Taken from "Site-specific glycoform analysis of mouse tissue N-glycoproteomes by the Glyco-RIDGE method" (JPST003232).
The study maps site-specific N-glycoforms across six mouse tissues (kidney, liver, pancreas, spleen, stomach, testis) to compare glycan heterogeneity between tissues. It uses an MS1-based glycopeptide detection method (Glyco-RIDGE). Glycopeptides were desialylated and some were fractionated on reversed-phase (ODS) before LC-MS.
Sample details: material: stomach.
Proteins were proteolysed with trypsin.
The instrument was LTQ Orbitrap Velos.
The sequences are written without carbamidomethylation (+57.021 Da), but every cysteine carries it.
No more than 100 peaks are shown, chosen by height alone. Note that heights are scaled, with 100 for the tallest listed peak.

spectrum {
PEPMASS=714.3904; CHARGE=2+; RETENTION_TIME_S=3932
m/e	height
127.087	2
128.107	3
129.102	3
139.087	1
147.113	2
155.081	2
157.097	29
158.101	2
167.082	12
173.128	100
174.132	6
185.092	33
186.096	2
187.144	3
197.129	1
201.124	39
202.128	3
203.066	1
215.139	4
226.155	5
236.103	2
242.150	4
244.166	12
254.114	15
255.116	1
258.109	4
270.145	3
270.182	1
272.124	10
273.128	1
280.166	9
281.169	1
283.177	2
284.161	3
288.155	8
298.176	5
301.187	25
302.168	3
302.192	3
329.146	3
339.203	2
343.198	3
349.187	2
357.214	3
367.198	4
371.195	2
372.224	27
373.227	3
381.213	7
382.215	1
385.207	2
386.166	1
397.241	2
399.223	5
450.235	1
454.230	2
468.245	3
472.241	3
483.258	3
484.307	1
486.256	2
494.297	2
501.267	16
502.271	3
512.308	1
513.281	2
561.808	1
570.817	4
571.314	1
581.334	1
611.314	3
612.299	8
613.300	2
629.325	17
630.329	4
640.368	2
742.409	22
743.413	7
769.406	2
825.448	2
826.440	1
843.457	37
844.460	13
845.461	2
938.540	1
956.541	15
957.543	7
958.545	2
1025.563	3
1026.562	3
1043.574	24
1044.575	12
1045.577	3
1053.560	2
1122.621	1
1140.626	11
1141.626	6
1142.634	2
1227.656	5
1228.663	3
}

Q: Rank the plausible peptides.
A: SISPSLTLQEAGPK - 99%

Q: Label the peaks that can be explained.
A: 127.087 -> int GP-CO; 129.102 -> y1-H2O; 147.113 -> y1; 155.081 -> int GP; 157.097 -> int SP-CO; 158.101 -> int SP-CO+i; 167.082 -> int SP-H2O; 173.128 -> a2; 174.132 -> a2+i; 185.092 -> int SP; 186.096 -> int SP+i; 187.144 -> int LT-CO; 197.129 -> int LT-H2O; 201.124 -> b2; 202.128 -> b2+i; 215.139 -> int LT; 226.155 -> y2-H2O; 242.150 -> int LQ; 244.166 -> y2; 254.114 -> int SPS-H2O; 255.116 -> int SPS-H2O+i; 258.109 -> int QE; 270.145 -> b3-H2O; 272.124 -> int SPS; 273.128 -> int SPS+i; 280.166 -> int ISP-H2O; 281.169 -> int ISP-H2O+i; 283.177 -> y3-H2O; 284.161 -> y3-NH3; 288.155 -> b3; 298.176 -> int ISP; 301.187 -> y3; 302.192 -> y3+i; 329.146 -> int QEA; 343.198 -> int TLQ; 357.214 -> a4; 367.198 -> b4-H2O; 371.195 -> int LQE; 372.224 -> y4; 373.227 -> y4+i; 385.207 -> b4; 386.166 -> int QEAG; 399.223 -> int PSLT; 454.230 -> b5-H2O; 472.241 -> b5; 483.258 -> y5-H2O; 501.267 -> y5; 502.271 -> y5+i; 512.308 -> int PSLTL; 513.281 -> y10-H2O^2; 561.808 -> y11-H2O^2; 570.817 -> y11^2; 571.314 -> y11^2+i; 611.314 -> y6-H2O; 612.299 -> y6-NH3; 613.300 -> y6-NH3+i; 629.325 -> y6; 630.329 -> y6+i; 640.368 -> int PSLTLQ; 742.409 -> y7; 743.413 -> y7+i; 825.448 -> y8-H2O; 843.457 -> y8; 844.460 -> y8+i; 845.461 -> y8+2i; 956.541 -> y9; 957.543 -> y9+i; 958.545 -> y9+2i; 1025.563 -> y10-H2O; 1026.562 -> y10-H2O+i; 1043.574 -> y10; 1044.575 -> y10+i; 1045.577 -> y10+2i; 1122.621 -> y11-H2O; 1140.626 -> y11; 1141.626 -> y11+i; 1142.634 -> y11+2i; 1227.656 -> y12; 1228.663 -> y12+i

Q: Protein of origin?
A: Mucin-2 (Muc5ac, E9QAQ8), residues 3040 to 3053 (not unique: other genes encoding it, 1).